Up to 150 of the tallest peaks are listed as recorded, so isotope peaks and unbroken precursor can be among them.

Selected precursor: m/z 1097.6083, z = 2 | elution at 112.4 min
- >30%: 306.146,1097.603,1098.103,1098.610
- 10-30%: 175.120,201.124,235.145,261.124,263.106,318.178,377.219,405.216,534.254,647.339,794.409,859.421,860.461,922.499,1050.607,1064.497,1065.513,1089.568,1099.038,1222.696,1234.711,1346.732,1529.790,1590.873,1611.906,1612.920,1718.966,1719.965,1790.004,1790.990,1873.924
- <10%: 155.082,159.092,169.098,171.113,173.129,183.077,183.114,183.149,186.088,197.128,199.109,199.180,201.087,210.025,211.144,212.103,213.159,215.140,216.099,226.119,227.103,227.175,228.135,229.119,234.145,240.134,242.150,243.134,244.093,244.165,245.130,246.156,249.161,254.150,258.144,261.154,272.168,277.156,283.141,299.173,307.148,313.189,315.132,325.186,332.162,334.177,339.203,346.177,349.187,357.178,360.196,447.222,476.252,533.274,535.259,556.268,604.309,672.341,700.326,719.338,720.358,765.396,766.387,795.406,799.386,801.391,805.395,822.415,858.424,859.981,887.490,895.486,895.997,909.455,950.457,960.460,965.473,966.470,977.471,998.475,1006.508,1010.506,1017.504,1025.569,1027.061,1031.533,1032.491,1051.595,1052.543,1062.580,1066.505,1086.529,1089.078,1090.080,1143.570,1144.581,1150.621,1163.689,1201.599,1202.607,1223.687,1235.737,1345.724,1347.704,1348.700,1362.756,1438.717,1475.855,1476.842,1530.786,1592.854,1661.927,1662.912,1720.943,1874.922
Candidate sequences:
1. AAYVAGADLQALKKFISEGNK (prob. 99%)
Mods: none; Elemental formula: C99H160N26O30
Labelled peaks: {"228.135": "int(VAG)", "244.093": "int(GAD)", "261.154": "y2", "299.173": "int(VAGA)", "306.146": "b3", "307.148": "b3 iso1", "313.189": "int(LQA)", "315.132": "int(AGAD)", "318.178": "y3", "334.177": "int(AYV)", "357.178": "int(DLQ)", "377.219": "a4", "405.216": "b4", "447.222": "y4", "476.252": "b5", "533.274": "b6", "534.254": "y5", "535.259": "y5 iso1", "604.309": "b7", "647.339": "y6", "719.338": "b8", "794.409": "y7", "795.406": "y7 iso1", "859.981": "y16^2", "895.486": "y17^2", "922.499": "y8", "1031.533": "b11", "1050.607": "y9", "1089.078": "p-NH3^2", "1097.603": "p^2", "1098.103": "p^2 iso1", "1098.610": "p^2 iso2", "1163.689": "y10", "1234.711": "y11", "1345.724": "y12-NH3", "1362.756": "y12", "1475.855": "y13", "1590.873": "y14", "1661.927": "y15", "1718.966": "y16", "1719.965": "y16 iso1", "1790.004": "y17"}

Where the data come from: Protease used: trypsin. The spectra were recorded on Q Exactive.